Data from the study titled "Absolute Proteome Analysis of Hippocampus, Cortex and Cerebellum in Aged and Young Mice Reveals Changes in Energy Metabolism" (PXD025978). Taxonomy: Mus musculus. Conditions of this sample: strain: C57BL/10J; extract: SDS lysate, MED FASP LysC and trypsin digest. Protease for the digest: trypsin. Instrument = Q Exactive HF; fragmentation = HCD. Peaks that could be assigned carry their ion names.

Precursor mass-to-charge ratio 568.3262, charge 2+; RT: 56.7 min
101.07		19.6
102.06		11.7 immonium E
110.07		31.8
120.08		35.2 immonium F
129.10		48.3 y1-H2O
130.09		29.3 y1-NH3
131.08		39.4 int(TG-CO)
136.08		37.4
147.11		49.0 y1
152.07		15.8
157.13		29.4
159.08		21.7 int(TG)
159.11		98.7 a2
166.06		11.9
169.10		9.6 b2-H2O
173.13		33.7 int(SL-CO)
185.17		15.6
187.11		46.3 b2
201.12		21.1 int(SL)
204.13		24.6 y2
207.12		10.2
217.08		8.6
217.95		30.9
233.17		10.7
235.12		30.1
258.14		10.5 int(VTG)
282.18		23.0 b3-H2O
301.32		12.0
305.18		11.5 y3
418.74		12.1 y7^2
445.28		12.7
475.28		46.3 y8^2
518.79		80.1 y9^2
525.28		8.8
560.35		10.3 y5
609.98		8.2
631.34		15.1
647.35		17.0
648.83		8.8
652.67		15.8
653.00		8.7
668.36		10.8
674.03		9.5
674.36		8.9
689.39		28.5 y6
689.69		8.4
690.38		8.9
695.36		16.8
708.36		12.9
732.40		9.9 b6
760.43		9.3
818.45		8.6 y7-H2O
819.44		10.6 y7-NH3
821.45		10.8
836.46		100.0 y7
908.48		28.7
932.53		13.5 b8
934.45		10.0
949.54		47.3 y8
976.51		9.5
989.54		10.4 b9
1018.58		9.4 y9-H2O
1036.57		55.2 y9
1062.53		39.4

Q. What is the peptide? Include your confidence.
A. VSLFERVTGK (0.99)

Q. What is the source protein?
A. Rab11 family-interacting protein 2 (Rab11fip2, G3XA57), residues 357 to 366.

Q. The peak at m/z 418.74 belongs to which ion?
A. m/z 418.74: y7^2, the last 7 residues (FERVTGK), charge 2+.

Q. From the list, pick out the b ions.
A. b2, b6, b8 and b9.